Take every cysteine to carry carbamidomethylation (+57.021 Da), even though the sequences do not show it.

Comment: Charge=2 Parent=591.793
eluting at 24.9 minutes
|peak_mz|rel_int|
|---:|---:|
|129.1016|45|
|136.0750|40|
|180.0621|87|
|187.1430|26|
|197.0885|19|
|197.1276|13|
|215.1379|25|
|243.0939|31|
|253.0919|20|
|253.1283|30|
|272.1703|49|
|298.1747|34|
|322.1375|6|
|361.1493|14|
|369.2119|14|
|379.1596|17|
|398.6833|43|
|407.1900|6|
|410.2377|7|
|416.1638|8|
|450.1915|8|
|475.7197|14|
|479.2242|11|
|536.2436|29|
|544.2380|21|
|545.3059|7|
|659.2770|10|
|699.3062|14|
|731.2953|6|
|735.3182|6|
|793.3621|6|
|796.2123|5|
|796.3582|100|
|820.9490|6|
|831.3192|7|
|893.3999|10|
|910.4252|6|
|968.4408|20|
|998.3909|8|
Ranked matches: {"LTTAPYGPEPH": "99%"}
Molecular formula: C54H79N13O17 | Calculated mass: 1181.5717 Da | Intensity explained: 53% | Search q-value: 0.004 | Protein match: tRNA pseudouridine synthase A (truA, I7FGI9) | Location: 148-158 | Observed mass: 1181.571 Da | Cleavage: one end was not made by the enzyme | Residues the ladder does not order: L1-T2, T3-A4, P8-E9, P10-H11
Peaks accounted for: {"immonium Y": 136.08, "a2": 187.14, "b2-H2O": 197.13, "b2": 215.14, "y2": 253.13, "b3-H2O": 298.17, "b4-H2O": 369.21, "y7^2+": 398.68, "y9-H2O^2+": 475.72, "y4": 479.22, "y5": 536.24, "internal-PYGPE": 544.24, "y6": 699.31, "y7": 796.36, "y9": 968.44}

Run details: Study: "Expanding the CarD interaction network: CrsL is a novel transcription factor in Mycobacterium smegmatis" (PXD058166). The sample material stems from Mycolicibacterium smegmatis. Protein cleavage by trypsin. For these measurements the instrument was Orbitrap Fusion Lumos and fragmentation was done by HCD.